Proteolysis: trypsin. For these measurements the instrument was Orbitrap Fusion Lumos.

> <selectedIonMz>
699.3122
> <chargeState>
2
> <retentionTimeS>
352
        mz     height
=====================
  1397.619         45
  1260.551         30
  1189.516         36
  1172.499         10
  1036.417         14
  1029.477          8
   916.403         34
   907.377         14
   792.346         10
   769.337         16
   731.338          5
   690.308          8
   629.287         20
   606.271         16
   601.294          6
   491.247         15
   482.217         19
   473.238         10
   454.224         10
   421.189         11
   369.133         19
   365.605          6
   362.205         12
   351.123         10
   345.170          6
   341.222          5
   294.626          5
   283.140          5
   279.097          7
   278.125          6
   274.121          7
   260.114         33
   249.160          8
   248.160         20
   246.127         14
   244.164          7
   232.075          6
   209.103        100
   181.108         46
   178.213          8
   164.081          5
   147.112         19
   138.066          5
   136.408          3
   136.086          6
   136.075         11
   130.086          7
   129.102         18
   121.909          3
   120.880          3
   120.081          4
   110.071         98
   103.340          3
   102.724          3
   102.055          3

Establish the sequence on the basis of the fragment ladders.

Precursor: m/z 699.3122; charge: 2+; neutral mass: 1396.610 Da.

y ladder as read from the C-terminus, with water plus a proton (19.018) as the base:
y1 147.112: +128.094 = K
y2 248.160: +101.048 = T
y3 362.205: +114.045 = N
y4 491.247: +129.042 = E
y5 606.271: +115.024 = D
y6 769.337: +163.066 = Y
y7 916.403: +147.066 = F
y8 1029.477: +113.074 = L/I
y9 1189.516: +160.039 = C(+57.02)
y10 1260.551: +71.035 = A
Whole peptide (MH+) minus the last y ion: 137.07 = H

b series, N-terminal residue first, counted from a proton (1.007):
b2 209.103: +208.096 = a gap (could be A + H, in either order)
b3 369.133: +160.030 = C(+57.02)
b4 482.217: +113.084 = L/I
b5 629.287: +147.070 = F
b6 792.346: +163.059 = Y
b7 907.377: +115.031 = D
b8 1036.417: +129.040 = E
Step from the last b ion to MH+ less water: 343.19 = a stretch that the mass alone does not identify

This spectrum was matched to HAC[Carbamidomethyl]IFYDENTK, which has a computed mass of 1396.608 Da. Telling L from I takes more than these masses.

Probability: 99%
Annotation: 209.103 [b2]; 110.071 [imm(H)]; 181.108 [a2]; 1397.619 [precursor]; 1189.516 [y9]; 916.403 [y7]; 1260.551 [y10]; 248.160 [y2]; 629.287 [b5]; 482.217 [b4]; 369.133 [b3]; 147.112 [y1]; 129.102 [y1-H2O]; 769.337 [y6]; 606.271 [y5]; 491.247 [y4]; 1036.417 [b8]; 246.127 [C[Carbamidomethyl]I-CO internal]; 907.377 [b7]; 362.205 [y3]; 136.075 [imm(Y)]; 421.189 [C[Carbamidomethyl]IF internal]; 351.123 [b3-H2O]; 1172.499 [y9-NH3]; 454.224 [a4]; 473.238 [y4-H2O]; 792.346 [b6]; 690.308 [precursor-H2O²⁺]; 1029.477 [y8]; 130.086 [y1-NH3]; 279.097 [YD internal]; 274.121 [C[Carbamidomethyl]I internal]; 601.294 [a5]; 232.075 [AC[Carbamidomethyl] internal]; 120.081 [imm(F)]; 102.055 [imm(E)]